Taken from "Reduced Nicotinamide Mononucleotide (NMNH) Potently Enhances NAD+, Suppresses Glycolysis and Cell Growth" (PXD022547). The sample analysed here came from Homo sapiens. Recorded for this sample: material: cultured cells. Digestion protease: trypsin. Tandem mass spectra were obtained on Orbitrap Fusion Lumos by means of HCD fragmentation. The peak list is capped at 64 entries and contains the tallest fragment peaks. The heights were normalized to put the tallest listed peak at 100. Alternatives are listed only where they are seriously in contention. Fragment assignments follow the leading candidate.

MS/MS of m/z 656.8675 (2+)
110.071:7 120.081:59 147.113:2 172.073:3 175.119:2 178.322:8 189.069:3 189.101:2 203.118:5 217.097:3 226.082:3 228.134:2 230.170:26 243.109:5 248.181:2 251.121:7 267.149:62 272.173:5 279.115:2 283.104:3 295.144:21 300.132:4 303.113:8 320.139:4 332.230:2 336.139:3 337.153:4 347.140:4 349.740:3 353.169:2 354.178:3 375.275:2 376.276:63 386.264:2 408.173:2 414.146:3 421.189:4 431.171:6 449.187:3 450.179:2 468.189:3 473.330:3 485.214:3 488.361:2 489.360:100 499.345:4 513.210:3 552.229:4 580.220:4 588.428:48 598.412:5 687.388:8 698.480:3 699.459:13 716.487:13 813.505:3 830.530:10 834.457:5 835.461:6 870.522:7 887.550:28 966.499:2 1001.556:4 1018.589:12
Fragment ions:
376.28 → y1
489.36 → y2
588.43 → y3
716.49 → y4
830.53 → y5
887.55 → y6
1018.59 → y7
295.14 → b2
698.48 → y4-H2O
699.46 → y4-NH3
813.51 → y5-NH3
870.52 → y6-NH3
1001.56 → y7-NH3
408.17 → b3-H2O
580.22 → b5-NH3
267.15 → a2
172.07 → int(GN)
189.07 → int(MG)
228.13 → int(QV)
243.11 → int(NQ)
251.12 → int(FM-CO)
279.12 → int(FM)
300.13 → int(GNQ)
303.11 → int(MGN)
336.14 → int(FMG)
431.17 → int(MGNQ)
450.18 → int(FMGN)
120.08 → immonium F
230.17 → cleaved tag
Peptide call: FFMGNQVLK[TMT6plex]
Certainty: 99%
Mods: a TMT 6/10/11-plex tag on K9; Chemical formula: C59[13C]4H98N13[15N]O14S; Precursor error: -0.6 ppm; Intensity explained: 80%; Bonds covered: 7 of 8; Protein match: X-ray repair cross-complementing protein 5 (XRCC5, P13010); Location: 355-363; Species: Homo sapiens; Measured neutral mass: 1311.720 Da; Order not fixed by the main ion series: none